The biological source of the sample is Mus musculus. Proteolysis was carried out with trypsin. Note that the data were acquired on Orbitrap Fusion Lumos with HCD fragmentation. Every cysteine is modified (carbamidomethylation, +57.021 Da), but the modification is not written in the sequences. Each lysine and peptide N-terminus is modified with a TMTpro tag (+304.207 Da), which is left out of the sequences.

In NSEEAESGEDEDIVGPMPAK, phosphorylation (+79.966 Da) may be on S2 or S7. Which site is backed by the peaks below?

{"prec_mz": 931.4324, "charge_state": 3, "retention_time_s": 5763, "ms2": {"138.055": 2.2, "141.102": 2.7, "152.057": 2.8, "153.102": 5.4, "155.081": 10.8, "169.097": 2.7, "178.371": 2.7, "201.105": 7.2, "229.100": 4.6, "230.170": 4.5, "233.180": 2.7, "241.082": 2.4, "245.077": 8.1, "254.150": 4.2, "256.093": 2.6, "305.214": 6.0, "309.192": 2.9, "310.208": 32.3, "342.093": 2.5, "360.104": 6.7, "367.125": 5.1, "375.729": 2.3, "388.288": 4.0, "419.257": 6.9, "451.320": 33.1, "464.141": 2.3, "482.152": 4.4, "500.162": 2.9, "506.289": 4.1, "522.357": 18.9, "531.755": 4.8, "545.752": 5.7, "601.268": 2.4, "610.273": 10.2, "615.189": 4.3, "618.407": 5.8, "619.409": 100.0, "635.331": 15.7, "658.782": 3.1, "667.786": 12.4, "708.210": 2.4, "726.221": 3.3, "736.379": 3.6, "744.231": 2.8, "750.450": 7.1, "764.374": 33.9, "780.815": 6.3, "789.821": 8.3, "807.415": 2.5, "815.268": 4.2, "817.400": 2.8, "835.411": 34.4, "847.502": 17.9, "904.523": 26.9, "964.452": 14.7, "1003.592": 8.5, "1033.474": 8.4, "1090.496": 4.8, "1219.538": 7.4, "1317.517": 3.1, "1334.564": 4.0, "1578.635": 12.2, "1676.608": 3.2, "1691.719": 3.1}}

Compatible with b3 at 635.331, b4 at 764.374 and b5 at 835.411: S7. Not compatible: S2. The site turns out to be S7: NSEEAES[Phospho]GEDEDIVGPMPAK.

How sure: 0.99
Marked peaks: 141.10 is int. PA-CO; 155.08 is int. GP; 169.10 is int. PA; 201.11 is int. PM-CO; 229.10 is int. PM; 245.08 is int. ED; 254.15 is int. VGP; 305.21 is cleaved tag; 310.21 is y3++; 342.09 is int. DED-H2O; 360.10 is int. DED; 375.73 is y4++; 419.26 is b1; 451.32 is y1; 506.29 is b2; 522.36 is y2; 619.41 is y3; 635.33 is b3; 736.38 is a4; 750.45 is y4; 764.37 is b4; 807.42 is a5; 817.40 is b5-H2O; 835.41 is b5; 847.50 is y5; 904.52 is y6; 964.45 is b6; 1003.59 is y7; 1033.47 is b7-H3PO4; 1090.50 is b8-H3PO4; 1219.54 is b9-H3PO4; 1317.52 is b9; 1334.56 is b10-H3PO4; 1578.64 is b12-H3PO4; 1676.61 is b12; 1691.72 is b13-H3PO4